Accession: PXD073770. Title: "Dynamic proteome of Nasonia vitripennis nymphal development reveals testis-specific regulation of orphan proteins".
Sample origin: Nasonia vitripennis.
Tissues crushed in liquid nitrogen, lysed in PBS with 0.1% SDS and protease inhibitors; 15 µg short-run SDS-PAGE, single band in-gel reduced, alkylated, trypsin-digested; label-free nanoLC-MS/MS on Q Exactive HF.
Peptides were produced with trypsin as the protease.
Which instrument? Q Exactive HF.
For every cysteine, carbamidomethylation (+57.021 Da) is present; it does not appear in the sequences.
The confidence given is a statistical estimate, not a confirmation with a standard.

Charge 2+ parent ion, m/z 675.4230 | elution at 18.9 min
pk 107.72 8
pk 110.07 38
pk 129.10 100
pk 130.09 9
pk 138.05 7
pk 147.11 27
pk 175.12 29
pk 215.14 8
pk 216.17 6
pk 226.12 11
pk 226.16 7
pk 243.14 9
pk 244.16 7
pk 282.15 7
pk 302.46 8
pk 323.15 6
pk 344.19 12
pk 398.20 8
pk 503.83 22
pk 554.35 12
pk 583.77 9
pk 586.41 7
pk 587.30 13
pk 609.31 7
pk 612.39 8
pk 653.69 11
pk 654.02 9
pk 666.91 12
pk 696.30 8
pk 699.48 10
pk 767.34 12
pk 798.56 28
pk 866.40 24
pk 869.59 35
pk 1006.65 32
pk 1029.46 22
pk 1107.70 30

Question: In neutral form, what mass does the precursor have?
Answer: By the relation M = (m/z − 1.00728) × 2, M is 1348.831 Da.

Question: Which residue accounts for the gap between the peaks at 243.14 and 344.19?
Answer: Difference 101.05, in line with threonine (T) (residue mass 101.05).

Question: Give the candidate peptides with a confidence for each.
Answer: NKTHAVIVALKR (99%)

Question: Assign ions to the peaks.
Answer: [(175.12, "y1"), (586.41, "y5"), (699.48, "y6"), (798.56, "y7"), (869.59, "y8"), (1006.65, "y9"), (503.83, "y9(2+)"), (1107.70, "y10"), (554.35, "y10(2+)"), (243.14, "b2"), (344.19, "b3"), (226.12, "b2-NH3"), (666.91, "precursor-NH3(2+)"), (110.07, "Imm-H")]

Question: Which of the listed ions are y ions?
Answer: y1, y5, y6, y7, y8, y9 and y10.

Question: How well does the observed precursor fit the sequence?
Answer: m/z calculated: 675.4224. Resulting error: +0.8 ppm.

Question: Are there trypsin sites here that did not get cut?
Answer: The chain stayed uncut after K2 and K11, which makes 2.